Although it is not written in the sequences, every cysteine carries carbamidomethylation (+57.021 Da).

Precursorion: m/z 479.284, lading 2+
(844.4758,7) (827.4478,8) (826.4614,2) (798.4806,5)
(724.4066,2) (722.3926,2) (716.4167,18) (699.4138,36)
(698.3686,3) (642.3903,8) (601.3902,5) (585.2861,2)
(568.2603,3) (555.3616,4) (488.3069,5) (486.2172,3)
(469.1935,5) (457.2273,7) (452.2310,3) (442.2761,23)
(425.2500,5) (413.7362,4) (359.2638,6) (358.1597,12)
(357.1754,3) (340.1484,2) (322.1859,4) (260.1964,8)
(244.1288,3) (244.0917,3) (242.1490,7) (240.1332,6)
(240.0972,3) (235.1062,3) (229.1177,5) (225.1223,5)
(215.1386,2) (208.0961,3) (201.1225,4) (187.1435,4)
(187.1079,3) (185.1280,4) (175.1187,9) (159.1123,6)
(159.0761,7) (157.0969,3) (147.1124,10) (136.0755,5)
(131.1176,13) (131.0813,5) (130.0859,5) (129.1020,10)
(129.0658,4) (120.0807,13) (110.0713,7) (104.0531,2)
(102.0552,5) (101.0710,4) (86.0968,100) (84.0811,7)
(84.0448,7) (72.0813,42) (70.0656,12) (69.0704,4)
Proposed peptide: IQDIEVLK, probability 99%
Modifications: none
Matched intensity: 58%
Bond coverage: 7 of 7
Residues whose order the peaks leave open: none
Peak identities: 86.10 (imm L/I), 72.08 (imm V), 716.42 (y(6)), 358.16 (internal DIE), 147.11 (y(1)), 129.10 (y(1)-H2O), 827.45 (y(7)-NH3), 260.20 (y(2)), 844.48 (y(7)), 84.04 (imm E-H2O), 84.08 (imm K-NH3), 242.15 (b(2)), 457.23 (internal DIEV), 359.26 (y(3)), 229.12 (internal DI), 488.31 (y(4)), 601.39 (y(5)), 130.09 (y(1)-NH3), 225.12 (b(2)-NH3), 102.06 (imm E), 413.74 (y(7)-H2O^2), 201.12 (internal DI-CO), 101.07 (imm Q), 486.22 (internal QDIE), 698.37 (b(6)), 244.09 (internal QD), 357.18 (b(3)), 340.15 (b(3)-NH3), 826.46 (y(7)-H2O)

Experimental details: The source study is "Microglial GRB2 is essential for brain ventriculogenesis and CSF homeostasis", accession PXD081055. This sample is of Mus musculus origin. Recorded for this sample: material: whole brain; genotype: wild type (Grb2 fl/fl control). Peptides were produced with trypsin as the protease. Measured on Q Exactive Plus (HCD).